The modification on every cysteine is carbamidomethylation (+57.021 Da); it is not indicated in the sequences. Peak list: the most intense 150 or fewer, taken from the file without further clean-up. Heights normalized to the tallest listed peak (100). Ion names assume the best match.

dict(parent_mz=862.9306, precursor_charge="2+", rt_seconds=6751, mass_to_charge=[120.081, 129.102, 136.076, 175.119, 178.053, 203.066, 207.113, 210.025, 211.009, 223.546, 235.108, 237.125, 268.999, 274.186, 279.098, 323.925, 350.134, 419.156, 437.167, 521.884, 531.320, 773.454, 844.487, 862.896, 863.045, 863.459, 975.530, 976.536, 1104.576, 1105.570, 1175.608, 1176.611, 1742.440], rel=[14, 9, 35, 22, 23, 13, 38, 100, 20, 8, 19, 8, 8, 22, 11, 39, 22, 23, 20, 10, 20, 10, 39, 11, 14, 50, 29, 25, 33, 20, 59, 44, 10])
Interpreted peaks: y10 1175.61 | y10 iso1 1176.61 | y7 844.49 | a2 207.11 | imm. Y 136.08 | y9 1104.58 | y8 975.53 | y8 iso1 976.54 | b4-18 419.16 | y1 175.12 | b3 350.13 | y2 274.19 | b4 437.17 | y9 iso1 1105.57 | y4 531.32 | b2 235.11 | internal DS 203.07 | internal YD 279.10 | y6 773.45
Peptide call: AYDSLAEMALEKEVR (0.99)
Modifications: none
Molecular formula: C74H121N19O26S
Theoretical neutral mass: 1723.8451 Da
Precursor error: +0.9 ppm
Cleavages seen: 11 of 14
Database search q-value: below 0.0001
Species: Leishmania tarentolae
Residues whose order the peaks leave open: A1-Y2, L10-E11, K12-E13

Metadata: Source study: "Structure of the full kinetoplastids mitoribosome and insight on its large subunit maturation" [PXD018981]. Species listed for the study: Leishmania tarentolae and Trypanosoma cruzi cruzi. Digestion enzyme: trypsin. Spectra were acquired by HCD fragmentation; the instrument was Q Exactive.